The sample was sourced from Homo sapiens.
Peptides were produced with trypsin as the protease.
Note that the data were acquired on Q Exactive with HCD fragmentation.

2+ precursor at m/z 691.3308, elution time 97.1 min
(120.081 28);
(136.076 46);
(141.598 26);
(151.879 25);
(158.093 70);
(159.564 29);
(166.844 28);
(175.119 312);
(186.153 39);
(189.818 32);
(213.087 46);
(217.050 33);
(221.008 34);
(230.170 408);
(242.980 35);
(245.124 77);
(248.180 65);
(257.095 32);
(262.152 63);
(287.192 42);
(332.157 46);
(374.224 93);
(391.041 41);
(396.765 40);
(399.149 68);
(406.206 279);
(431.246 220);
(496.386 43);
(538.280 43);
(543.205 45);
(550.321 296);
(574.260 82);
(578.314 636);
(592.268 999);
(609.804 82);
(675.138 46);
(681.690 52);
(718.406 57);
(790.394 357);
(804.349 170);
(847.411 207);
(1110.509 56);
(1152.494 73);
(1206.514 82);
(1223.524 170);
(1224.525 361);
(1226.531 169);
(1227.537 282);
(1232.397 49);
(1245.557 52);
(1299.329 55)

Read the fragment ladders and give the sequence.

From precursor m/z 691.3308 and charge 2+, the neutral mass comes to 1380.647 Da.

Series: y; read from: C-terminus; start: water plus a proton (19.018):
y1 175.119: +156.101 = R
y2 262.152: +87.033 = S
y4 406.206: +144.054 = perhaps G + S (order unknown)
y 592.268: +186.062 = perhaps W, or A + D, or E + G (order unknown)
y 804.349: +212.081 = perhaps D + P (order unknown)
End of the y ladder to MH+: 577.31 = a gap, left open

From a start of one proton (1.007), the b ions read from the N-terminal end:
b1 287.192: +286.185 = G with the terminal +229.16
b2 374.224: +87.032 = S
b3 431.246: +57.022 = G
b4 578.314: +147.068 = F
b6 790.394: +212.080 = perhaps D + P (order unknown)
b7 847.411: +57.017 = G

Given the precursor mass, the b ion at 847.411 and the y ion at 406.206 break bonds that are 129.04 apart: E

Sequence with mass gaps: (tmt)-GSGF[212.080 Da]GE[144.054 Da]SR.

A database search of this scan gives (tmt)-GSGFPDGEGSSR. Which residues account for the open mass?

- PD: calculated 212.080, observed 212.080
- GS: calculated 144.053, observed 144.054
Calculated mass 1380.647 Da; observed 1380.647 Da.

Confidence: 99%
Matched peaks: y6 = 592.268 | b4 = 578.314 | intact tag = 230.170 | b6 = 790.394 | y1 = 175.119 | a4 = 550.321 | y4 = 406.206 | b3 = 431.246 | b7 = 847.411 | y8 = 804.349 | b2 = 374.224 | y6-H2O = 574.260 | y2-NH3 = 245.124 | y1-NH3 = 158.093 | int PDGE = 399.149 | y2 = 262.152 | y3-NH3 = 332.157 | int PD = 213.087 | int PDGEGS = 543.205 | b1 = 287.192 | immonium F = 120.081